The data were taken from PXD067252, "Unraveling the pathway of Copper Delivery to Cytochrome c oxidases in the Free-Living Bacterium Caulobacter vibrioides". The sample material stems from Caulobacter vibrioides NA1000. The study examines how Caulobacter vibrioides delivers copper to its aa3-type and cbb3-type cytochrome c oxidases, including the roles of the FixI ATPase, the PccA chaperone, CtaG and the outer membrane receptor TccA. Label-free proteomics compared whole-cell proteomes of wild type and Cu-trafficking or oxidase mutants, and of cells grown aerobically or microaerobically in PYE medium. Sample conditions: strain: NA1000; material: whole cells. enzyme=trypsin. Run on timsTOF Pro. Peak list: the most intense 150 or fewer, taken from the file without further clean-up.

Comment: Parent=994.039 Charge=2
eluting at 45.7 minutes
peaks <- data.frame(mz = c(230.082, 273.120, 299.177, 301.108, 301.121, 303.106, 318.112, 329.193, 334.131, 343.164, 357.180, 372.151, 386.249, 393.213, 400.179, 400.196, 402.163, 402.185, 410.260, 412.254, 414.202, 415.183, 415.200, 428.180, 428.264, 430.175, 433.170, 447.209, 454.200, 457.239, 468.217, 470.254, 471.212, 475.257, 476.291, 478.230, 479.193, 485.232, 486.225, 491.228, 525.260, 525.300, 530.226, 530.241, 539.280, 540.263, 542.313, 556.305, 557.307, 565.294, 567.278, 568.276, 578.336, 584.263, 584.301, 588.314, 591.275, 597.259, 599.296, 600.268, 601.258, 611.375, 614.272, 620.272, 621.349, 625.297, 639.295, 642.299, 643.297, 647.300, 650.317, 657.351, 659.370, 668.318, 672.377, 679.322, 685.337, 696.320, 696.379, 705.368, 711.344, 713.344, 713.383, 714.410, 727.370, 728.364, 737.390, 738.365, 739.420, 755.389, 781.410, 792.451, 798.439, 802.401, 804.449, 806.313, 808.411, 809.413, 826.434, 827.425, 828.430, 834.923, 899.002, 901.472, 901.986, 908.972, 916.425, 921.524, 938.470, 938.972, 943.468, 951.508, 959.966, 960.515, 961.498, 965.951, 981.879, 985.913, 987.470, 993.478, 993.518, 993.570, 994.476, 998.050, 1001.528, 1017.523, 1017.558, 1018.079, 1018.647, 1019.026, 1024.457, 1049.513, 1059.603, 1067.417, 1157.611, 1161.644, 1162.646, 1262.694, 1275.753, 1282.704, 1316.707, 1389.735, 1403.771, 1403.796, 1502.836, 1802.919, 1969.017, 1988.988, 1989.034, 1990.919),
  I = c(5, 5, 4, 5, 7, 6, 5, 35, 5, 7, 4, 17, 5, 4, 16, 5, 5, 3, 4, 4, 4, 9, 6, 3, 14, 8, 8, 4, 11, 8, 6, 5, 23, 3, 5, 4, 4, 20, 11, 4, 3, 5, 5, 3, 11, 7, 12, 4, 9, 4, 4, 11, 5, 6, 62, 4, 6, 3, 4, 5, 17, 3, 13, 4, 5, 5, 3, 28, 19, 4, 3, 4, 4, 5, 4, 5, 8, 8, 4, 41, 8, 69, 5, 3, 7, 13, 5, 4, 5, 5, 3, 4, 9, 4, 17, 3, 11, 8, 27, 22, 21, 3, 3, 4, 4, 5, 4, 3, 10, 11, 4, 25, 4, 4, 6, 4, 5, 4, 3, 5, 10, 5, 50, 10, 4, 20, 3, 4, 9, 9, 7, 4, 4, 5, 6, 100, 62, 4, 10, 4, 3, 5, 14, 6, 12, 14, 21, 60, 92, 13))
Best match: AINDAVELPIFVYNVPGR (confidence 99%)
Formula: C92H143N23O26 | Share of listed intensity explained: 38% | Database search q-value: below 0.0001 | From protein: 4-hydroxy-tetrahydrodipicolinate synthase (dapA, Q9A900) | Measured neutral mass: 1986.063 Da
Fragment ions: y10 (1161.644), b7 (713.344), b6 (584.301), y10 13C (1162.646), y6 (705.368), y3 (329.193), b8 (826.434), y8 (951.508), b5 (485.232), y7 (804.449), y16 (1802.919), y4 (428.264), y12 (1403.771), y5 (542.313), y13 (1502.836), b8-H2O (808.411), a8 (798.439), int DAVE (415.183), b7-NH3 (696.320), a5 (457.239), b8-H2O 13C (809.413), int IND (343.164), b5-NH3 (468.217), b6-NH3 (567.278), y16²⁺ (901.986), b3 (299.177), b4 (414.202), b12 (1282.704)